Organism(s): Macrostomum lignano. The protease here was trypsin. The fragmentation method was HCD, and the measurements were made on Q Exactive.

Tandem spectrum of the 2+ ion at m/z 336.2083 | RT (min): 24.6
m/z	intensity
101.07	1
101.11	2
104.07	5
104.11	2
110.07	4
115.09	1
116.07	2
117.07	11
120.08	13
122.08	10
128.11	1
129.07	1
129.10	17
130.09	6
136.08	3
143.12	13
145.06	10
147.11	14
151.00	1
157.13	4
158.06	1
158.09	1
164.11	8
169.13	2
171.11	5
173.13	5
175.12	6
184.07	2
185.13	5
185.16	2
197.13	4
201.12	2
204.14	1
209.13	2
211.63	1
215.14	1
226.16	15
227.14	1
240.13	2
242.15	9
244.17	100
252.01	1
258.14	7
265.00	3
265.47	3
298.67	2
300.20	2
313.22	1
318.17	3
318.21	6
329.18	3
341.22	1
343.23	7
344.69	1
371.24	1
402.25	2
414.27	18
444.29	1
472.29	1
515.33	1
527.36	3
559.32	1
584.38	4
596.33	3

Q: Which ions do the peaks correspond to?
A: 147.11 = y1 +K; 244.17 = y2 +P; 343.23 = y3 +V; 414.27 = y4 +A; 527.36 = y5 +I; 584.38 = y6 +G; 145.06 = b2 +SG; 258.14 = b3 +I; 329.18 = b4 +A; 129.10 = y1-H2O; 130.09 = y1-NH3; 226.16 = y2-H2O; 227.14 = y2-NH3; 240.13 = b3-H2O; 117.07 = a2; 143.12 = internal-GI-CO; 157.13 = internal-IA-CO; 169.13 = internal-VP-CO; 171.11 = internal-GI; 185.13 = internal-IA; 197.13 = internal-VP; 242.15 = internal-GIA; 341.22 = internal-GIAV; 101.11 = imm(K)

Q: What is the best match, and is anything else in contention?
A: SGIAVPK
Confidence in the match: 99%

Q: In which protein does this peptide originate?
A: Succinate--CoA ligase [ADP-forming] subunit beta, mitochondrial (BOX15_Mlig001210g1, A0A267GTX1), residues 42 to 48 (shared; other genes: 5).